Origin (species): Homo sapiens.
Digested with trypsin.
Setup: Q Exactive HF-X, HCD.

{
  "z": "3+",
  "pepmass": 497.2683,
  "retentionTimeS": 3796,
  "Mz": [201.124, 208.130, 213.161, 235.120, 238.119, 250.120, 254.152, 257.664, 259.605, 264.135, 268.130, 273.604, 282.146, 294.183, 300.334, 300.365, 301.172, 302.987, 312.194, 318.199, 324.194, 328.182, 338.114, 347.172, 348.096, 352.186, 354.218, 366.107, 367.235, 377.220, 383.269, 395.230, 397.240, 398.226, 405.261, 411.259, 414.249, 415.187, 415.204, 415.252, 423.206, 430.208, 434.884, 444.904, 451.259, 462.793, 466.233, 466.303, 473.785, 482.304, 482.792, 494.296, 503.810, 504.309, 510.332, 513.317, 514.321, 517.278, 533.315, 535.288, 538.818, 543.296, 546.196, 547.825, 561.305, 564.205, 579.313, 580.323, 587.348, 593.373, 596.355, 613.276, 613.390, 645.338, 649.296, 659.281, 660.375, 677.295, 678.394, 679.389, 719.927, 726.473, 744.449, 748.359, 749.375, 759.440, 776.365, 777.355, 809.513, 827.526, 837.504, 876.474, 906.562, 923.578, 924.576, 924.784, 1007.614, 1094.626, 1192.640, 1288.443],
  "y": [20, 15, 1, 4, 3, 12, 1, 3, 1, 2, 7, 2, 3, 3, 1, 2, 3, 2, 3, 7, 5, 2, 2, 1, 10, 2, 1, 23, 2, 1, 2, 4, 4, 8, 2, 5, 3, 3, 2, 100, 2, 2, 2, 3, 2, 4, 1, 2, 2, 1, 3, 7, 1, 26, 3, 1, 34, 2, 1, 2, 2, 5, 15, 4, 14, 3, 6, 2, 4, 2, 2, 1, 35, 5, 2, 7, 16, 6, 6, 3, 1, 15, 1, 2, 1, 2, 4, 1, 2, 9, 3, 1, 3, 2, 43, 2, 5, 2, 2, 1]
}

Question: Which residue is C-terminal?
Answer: It is arginine (R).

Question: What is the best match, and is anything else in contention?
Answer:
  TVPST[+79.9663]PTLVVPHR[+6.0201] (0.95)

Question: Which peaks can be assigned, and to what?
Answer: 201.124 -> b2 | 208.130 -> y3++ | 213.161 -> int LV | 235.120 -> int PH | 257.664 -> y4++ | 294.183 -> int PTL-H2O | 301.172 -> y2-NH3 | 312.194 -> int PTL | 318.199 -> y2 | 348.096 -> int PST[+79.9663]-H2O | 366.107 -> int PST[+79.9663] | 397.240 -> y3-H2O | 398.226 -> y3-NH3 | 405.261 -> y7-H2O++ | 411.259 -> int PTLV | 415.252 -> y3 | 462.793 -> y8++ | 504.309 -> y9-H3PO4++ | 510.332 -> int PTLVV | 514.321 -> y4 | 547.825 -> y10-H3PO4++ | 564.205 -> int PST[+79.9663]PT | 613.390 -> y5 | 645.338 -> y11++ | 677.295 -> int PST[+79.9663]PTL | 726.473 -> y6 | 809.513 -> y7-H2O | 827.526 -> y7 | 906.562 -> y8-H2O | 924.576 -> y8 | 1007.614 -> y9-H3PO4

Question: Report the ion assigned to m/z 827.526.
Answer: The signal at m/z 827.526 corresponds to y7, namely the last 7 residues (TLVVPHR), charge 1+.

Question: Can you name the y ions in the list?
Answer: y2, y3, y4, y5, y6, y7, y8 and y11.

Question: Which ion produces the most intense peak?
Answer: What appears at m/z 415.252 is y3, namely the last 3 residues (PHR), charge 1+.